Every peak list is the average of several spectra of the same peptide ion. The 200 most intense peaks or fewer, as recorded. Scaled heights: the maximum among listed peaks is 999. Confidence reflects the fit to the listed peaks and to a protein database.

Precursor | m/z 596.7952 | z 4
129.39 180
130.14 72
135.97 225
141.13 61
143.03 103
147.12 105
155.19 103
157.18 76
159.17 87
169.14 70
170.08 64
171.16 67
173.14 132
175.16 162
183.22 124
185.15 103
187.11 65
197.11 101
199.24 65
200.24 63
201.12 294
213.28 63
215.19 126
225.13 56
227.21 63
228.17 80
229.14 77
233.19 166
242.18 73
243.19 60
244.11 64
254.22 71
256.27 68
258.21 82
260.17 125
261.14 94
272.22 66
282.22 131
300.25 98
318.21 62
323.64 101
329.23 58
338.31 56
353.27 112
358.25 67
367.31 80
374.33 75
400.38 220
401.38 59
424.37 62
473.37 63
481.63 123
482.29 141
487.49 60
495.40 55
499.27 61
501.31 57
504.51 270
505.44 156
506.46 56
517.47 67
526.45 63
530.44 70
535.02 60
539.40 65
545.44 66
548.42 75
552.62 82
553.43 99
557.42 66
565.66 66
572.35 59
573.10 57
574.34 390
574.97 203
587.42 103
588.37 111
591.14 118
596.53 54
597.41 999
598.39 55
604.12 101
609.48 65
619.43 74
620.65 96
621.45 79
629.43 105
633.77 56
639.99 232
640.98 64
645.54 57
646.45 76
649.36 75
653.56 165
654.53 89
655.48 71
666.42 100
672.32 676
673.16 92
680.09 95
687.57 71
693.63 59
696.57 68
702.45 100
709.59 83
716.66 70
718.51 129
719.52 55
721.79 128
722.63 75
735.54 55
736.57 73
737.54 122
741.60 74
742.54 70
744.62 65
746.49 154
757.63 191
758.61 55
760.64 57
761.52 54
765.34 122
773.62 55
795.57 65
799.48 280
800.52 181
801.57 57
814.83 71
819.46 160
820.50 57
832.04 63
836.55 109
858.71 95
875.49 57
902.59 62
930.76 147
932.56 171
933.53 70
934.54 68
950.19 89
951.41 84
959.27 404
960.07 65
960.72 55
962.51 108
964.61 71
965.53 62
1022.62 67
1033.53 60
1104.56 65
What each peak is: y1 at 175.16; b2 at 201.12; b3 at 300.25; y8++ at 504.51; y4 at 517.47; y18+++ at 639.99; y5 at 646.45; y19+++ at 672.32; y13++ at 757.63; y15++ at 858.71; y18++ at 959.27
First choice: EAVAPGGSSDAHVQAFVDEVSRR (99%)
Modified residues: none; Formula: C100H158N32O36; Backbone bonds with an ion: 10 of 22

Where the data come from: Species of origin: Zea mays. Acquired with HCD fragmentation. Fragments were measured at unit resolution, so match them within 0.5 m/z.